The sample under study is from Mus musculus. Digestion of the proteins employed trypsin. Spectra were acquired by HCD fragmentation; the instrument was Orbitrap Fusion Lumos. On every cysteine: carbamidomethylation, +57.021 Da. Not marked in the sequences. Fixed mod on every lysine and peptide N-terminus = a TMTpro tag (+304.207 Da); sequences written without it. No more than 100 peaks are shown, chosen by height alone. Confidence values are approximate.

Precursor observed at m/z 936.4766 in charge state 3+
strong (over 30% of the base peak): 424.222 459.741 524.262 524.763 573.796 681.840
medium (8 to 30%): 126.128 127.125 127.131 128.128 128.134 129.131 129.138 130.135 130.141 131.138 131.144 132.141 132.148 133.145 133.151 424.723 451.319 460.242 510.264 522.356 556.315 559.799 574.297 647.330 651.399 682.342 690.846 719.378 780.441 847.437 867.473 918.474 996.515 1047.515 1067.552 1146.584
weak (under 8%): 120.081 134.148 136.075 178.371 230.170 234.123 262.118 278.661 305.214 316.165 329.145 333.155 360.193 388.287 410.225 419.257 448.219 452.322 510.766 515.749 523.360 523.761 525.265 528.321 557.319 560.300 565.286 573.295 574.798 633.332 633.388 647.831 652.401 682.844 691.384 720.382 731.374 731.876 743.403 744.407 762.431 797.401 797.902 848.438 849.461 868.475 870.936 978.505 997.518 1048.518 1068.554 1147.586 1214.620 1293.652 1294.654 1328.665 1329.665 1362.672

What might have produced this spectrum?
NHYQAEVFSVNFAESEEAK - 99%

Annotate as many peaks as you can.
imm. F (120.081); reporter ion (126.128); reporter ion (127.125); reporter ion (127.131); reporter ion (128.128); reporter ion (128.134); reporter ion (129.131); reporter ion (129.138); reporter ion (130.135); reporter ion (130.141); reporter ion (131.138); reporter ion (131.144); reporter ion (132.141); reporter ion (132.148); reporter ion (133.145); reporter ion (133.151); reporter ion (134.148); imm. Y (136.075); internal NF-CO (234.123); internal NF (262.118); b2++ (278.661); cleaved tag (305.214); internal QAE (329.145); internal NFA (333.155); b3++ (360.193); b1 (419.257); b4++ (424.222); b4++ 13C (424.723); internal FSVN (448.219); y1 (451.319); y1 13C (452.322); b5++ (459.741); b5++ 13C (460.242); b6-NH3++ (515.749); y2 (522.356); y2 13C (523.360); b6++ (524.262); b6++ 13C (524.763); b6++ 13C2 (525.265); a2 (528.321); b2 (556.315); b2 13C (557.319); b7-NH3++ (565.286); b7++ (573.796); b7++ 13C (574.297); b7++ 13C2 (574.798); y3-H2O (633.388); b8++ (647.330); b8++ 13C (647.831); y3 (651.399); y3 13C (652.401); b9-H2O++ (681.840); b9-H2O++ 13C (682.342); b9-H2O++ 13C2 (682.844); b9++ (690.846); a3 (691.384); b3 (719.378); b3 13C (720.382); b10-H2O++ (731.374); b10-H2O++ 13C (731.876); y4-H2O (762.431); y4 (780.441); b11++ (797.401); b11++ 13C (797.902); b4 (847.437); b4 13C (848.438); y5-H2O (849.461); y5 (867.473); y5 13C (868.475); b12++ (870.936); b5 (918.474); y6-H2O (978.505); y6 (996.515); y6 13C (997.518); b6 (1047.515); b6 13C (1048.518); y7 (1067.552); y7 13C (1068.554); b7 (1146.584); b7 13C (1147.586); y8 (1214.620); b8 (1293.652); b8 13C (1294.654); y9 (1328.665); y9 13C (1329.665); b9-H2O (1362.672)

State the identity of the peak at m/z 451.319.
The m/z 451.319 peak is y1, meaning the last residue (K), charge 1+.

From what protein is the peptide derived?
Alpha-1-antitrypsin 1-1 (Serpina1a, P07758), residues 154 to 172 (not unique: other genes encoding it, 4).